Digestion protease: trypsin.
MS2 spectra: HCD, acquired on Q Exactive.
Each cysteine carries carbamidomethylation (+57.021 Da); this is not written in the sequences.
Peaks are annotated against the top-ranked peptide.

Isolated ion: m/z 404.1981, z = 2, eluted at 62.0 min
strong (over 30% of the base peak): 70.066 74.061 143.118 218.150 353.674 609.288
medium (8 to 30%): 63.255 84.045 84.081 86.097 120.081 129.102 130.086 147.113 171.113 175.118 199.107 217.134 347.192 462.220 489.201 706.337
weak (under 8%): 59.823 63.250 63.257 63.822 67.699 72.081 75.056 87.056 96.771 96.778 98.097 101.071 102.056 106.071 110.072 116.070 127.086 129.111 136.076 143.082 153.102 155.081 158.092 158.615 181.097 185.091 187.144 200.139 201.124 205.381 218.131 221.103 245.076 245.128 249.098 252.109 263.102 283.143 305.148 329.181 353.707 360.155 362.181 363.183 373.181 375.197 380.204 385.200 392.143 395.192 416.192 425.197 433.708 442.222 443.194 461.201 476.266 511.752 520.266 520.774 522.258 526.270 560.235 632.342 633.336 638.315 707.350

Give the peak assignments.
147.113 y1 +K
218.150 y2 +A
347.192 y3 +E
462.220 y4 +D
609.288 y5 +F
305.148 y5++
706.337 y6 +P
353.674 y6++
199.107 b2 +TP
461.201 b4 +FD
129.102 y1-H2O
130.086 y1-NH3
200.139 y2-H2O
201.124 y2-NH3
329.181 y3-H2O
181.097 b2-H2O
443.194 b4-H2O
74.061 a1
171.113 a2
395.192 p-H2O++
217.134 int. PF-CO
245.076 int. DE
245.128 int. PF
263.102 int. FD
360.155 int. PFD
392.143 int. FDE
489.201 int. PFDE
560.235 int. PFDEA
70.066 imm(P)
84.045 imm(E-H2O)
84.081 imm(K-NH3)
102.056 imm(E)
120.081 imm(F)

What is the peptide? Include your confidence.
- TPFDEAK (near certain)